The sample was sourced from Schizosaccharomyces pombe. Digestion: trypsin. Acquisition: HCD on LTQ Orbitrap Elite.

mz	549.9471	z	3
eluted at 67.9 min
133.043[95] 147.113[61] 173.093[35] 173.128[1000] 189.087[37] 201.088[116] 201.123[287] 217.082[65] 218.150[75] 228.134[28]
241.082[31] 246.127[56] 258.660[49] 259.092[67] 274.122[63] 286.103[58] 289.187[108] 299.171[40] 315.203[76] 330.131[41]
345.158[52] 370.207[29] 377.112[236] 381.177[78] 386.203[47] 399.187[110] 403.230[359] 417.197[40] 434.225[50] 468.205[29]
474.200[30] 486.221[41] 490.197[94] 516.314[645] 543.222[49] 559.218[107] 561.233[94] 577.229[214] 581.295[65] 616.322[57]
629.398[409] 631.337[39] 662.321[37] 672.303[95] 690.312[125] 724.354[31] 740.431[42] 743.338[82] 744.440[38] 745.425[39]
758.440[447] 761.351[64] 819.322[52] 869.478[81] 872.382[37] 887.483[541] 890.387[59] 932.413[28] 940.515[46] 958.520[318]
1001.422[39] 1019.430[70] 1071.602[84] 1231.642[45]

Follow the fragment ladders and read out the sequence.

The 3+ precursor ion, m/z 549.9471, has neutral mass 1646.819 Da.

y ions, from the C-terminus, starting at water plus a proton (19.018):
y1 147.113: +128.095 = K
y2 218.150: +71.037 = A
y3 289.187: +71.037 = A
y4 403.230: +114.043 = N
y5 516.314: +113.084 = L/I
y6 629.398: +113.084 = L/I
y7 758.440: +129.042 = E
y8 887.483: +129.043 = E
y9 958.520: +71.037 = A
y10 1071.602: +113.082 = L/I
y11 1231.642: +160.040 = C(+57.02)
From the final y ion to the full peptide (MH+): 416.18 = a gap of unknown composition

We read the b series from the N-terminus, starting from a proton (1.007):
b2 201.123: +200.116 = possibly L/I + S, or T + V (order not shown)
b4 417.197: +216.074 = possibly D + T, or E + S (order not shown)
b5 577.229: +160.032 = C(+57.02)
b6 690.312: +113.083 = L/I
b7 761.351: +71.039 = A
b8 890.387: +129.036 = E
b9 1019.430: +129.043 = E

What the steps support is [200.116][216.074]C(+57.02)LAEELLNAAK; they leave the rest open. L = Leu or Ile.

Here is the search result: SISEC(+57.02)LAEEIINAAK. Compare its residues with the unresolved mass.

SI weighs 200.116, for the gap of 200.116.
SE weighs 216.075, for the gap of 216.074.
Calculated mass 1646.819 Da; observed 1646.819 Da.

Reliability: near certain, 99%
Assignments:
133.043: imm C(cam)
147.113: y1+
173.093: int AE-CO
173.128: a2+
189.087: int SE-CO
201.088: int AE
201.123: b2+
217.082: int SE
218.150: y2+
228.134: int IN
241.082: int EE-H2O
246.127: int C(+57.02)L-CO
258.660: y5++
259.092: int EE
274.122: int C(+57.02)L
289.187: y3+
299.171: int INA
315.203: y6++
330.131: int AEE
345.158: int C(+57.02)LA
370.207: int INAA
377.112: int SEC(+57.02)
386.203: y4-NH3+
399.187: b4-H2O+
403.230: y4+
417.197: b4+
474.200: int EC(+57.02)LA
490.197: int ISEC(+57.02)
516.314: y5+
559.218: b5-H2O+
577.229: b5+
616.322: y11++
629.398: y6+
662.321: a6+
672.303: b6-H2O+
690.312: b6+
724.354: y13++
740.431: y7-H2O+
743.338: b7-H2O+
758.440: y7+
761.351: b7+
869.478: y8-H2O+
872.382: b8-H2O+
887.483: y8+
890.387: b8+
940.515: y9-H2O+
958.520: y9+
1001.422: b9-H2O+
1019.430: b9+
1071.602: y10+
1231.642: y11+